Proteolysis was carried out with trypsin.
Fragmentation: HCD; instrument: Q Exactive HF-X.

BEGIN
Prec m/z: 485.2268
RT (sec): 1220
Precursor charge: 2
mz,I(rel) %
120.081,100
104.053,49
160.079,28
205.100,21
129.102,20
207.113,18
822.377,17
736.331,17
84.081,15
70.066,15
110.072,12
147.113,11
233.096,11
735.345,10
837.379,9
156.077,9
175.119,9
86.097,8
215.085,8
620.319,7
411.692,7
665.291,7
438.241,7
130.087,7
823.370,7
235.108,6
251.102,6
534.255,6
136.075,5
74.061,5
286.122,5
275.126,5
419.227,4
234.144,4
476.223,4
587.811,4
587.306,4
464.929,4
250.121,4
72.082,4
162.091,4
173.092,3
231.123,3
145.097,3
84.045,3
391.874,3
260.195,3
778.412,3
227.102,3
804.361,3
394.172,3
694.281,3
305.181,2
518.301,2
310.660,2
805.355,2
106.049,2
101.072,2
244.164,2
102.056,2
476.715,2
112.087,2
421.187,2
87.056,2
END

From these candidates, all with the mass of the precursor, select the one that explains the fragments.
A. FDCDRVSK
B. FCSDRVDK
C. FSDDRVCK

Final answer: C, FSDDRVCK.

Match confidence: confident
Fragment annotation: Imm-V at 72.082; Imm-K-NH3 at 84.081; Imm-R-NH3 at 112.087; Imm-F at 120.081; y1-H2O at 129.102; y1-NH3 at 130.087; y1 at 147.113; a2 at 207.113; y2-NH3 at 233.096; b2 at 235.108; y2 at 250.121; y5++ at 310.660; y7++ at 411.692; precursor-H2O++ at 476.223; precursor-NH3++ at 476.715; y5 at 620.319; y6 at 735.345; y7-H2O at 804.361; y7-NH3 at 805.355; y7 at 822.377
Looks chimeric with: MTAMDNASK [z=2] - y2 at 234.144; y3 at 305.181; y4 at 419.227; y5 at 534.255; y6 at 665.291; y7 at 736.331; y8 at 837.379